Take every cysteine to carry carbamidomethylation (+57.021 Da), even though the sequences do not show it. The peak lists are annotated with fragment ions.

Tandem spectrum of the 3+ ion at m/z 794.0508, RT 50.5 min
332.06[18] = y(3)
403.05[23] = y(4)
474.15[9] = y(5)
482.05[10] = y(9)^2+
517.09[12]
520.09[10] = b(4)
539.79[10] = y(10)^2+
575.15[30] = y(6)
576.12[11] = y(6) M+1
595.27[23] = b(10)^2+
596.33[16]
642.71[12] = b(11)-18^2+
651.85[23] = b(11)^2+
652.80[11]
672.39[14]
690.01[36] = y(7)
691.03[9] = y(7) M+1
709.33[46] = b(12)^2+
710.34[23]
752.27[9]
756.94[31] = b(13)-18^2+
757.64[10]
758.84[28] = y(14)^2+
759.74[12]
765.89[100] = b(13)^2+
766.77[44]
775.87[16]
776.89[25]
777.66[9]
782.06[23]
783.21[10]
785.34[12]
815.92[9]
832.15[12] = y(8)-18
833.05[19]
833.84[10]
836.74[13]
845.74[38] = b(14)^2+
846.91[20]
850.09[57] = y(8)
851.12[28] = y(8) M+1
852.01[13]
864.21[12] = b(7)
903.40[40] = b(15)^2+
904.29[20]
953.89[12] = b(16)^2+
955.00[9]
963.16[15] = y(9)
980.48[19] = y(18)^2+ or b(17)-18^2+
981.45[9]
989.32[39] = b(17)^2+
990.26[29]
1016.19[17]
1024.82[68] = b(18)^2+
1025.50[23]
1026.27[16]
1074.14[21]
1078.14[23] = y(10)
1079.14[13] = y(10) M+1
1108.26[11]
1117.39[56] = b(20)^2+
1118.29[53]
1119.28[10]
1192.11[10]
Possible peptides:
#1 KYEVQTDPEVLDLCDTAAGQK (confident, 99%)
Modified residues: only the fixed ones | Theoretical neutral mass: 2379.1264 Da | Intensity explained: 61% | Precursor neutral mass: 2379.131 Da | Order not shown by the fragments: K1-V4, Q5-D7, P8-V10, G19-Q20

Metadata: Proteolysis was carried out with trypsin. The spectra were recorded with CID fragmentation. Fragment masses are of low resolution, good to about 0.5 m/z.